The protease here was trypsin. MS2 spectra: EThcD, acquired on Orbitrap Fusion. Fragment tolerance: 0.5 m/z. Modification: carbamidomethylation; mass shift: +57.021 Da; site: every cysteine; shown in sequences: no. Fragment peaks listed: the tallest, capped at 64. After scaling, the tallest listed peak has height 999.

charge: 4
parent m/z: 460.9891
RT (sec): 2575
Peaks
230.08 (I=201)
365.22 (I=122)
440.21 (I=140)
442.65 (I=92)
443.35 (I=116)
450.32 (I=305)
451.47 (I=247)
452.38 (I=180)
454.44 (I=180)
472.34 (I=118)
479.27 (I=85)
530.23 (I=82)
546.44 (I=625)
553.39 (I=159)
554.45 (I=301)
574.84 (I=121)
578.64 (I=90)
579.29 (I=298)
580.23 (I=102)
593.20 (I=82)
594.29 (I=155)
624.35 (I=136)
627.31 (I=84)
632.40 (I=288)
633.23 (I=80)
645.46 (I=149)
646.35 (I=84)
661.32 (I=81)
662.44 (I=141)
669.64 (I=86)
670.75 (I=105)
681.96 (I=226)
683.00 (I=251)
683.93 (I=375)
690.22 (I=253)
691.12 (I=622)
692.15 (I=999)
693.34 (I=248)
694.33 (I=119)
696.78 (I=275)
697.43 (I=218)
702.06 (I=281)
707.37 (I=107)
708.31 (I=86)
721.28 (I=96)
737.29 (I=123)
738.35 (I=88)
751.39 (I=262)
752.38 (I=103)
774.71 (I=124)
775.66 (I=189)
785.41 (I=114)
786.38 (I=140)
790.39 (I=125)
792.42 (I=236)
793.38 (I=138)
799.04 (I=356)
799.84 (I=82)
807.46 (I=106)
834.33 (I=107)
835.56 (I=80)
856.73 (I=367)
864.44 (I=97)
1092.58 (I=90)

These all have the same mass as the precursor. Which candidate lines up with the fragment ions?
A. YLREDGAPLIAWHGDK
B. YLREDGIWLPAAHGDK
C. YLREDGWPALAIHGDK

C. Matched ions (b, y, c and z): 18 for A, 18 for B and 20 for C.

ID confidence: very high, 99%
Peaks accounted for:
440.21 → z_4
450.32 → c_3
546.44 → z_10(2+)
553.39 → z_5
554.45 → y_10(2+)
574.84 → z_11(2+)
579.29 → c_4
624.35 → z_6
632.40 → z_12(2+)
645.46 → c_11(2+)
702.06 → c_12(2+)
737.29 → z_7
751.39 → c_6
799.04 → c_14(2+)
856.73 → c_15(2+)